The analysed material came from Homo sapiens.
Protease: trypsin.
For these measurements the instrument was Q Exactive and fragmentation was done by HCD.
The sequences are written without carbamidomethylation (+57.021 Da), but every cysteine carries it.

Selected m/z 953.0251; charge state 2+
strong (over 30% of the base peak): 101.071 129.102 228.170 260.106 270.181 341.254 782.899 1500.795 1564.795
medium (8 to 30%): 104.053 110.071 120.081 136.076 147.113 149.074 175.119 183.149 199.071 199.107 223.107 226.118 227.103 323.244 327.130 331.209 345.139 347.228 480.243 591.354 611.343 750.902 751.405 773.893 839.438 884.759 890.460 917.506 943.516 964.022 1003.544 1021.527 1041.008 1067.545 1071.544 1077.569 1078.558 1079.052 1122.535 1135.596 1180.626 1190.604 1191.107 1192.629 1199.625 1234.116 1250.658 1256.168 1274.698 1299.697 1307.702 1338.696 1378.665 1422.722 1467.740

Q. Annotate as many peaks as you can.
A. 147.11 is y1; 347.23 is y3; 591.35 is y5; 1067.55 is y9; 1180.63 is y10; 1338.70 is y12; 1467.74 is y13; 1564.80 is y14; 782.90 is y14^2+; 839.44 is y15^2+; 228.17 is b2; 341.25 is b3; 129.10 is y1-H2O; 890.46 is y8-CH4SO; 1003.54 is y9-CH4SO; 1274.70 is y12-CH4SO; 1500.80 is y14-CH4SO; 750.90 is y14-CH4SO^2+; 773.89 is y14-H2O^2+; 323.24 is b3-H2O; 611.34 is int(PEGTIL); 104.05 is M immonium; 751.41 is y14-CH4SO^2+ isotope

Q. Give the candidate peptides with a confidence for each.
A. VKIPEGTILTM(ox)DMLTVK 0.95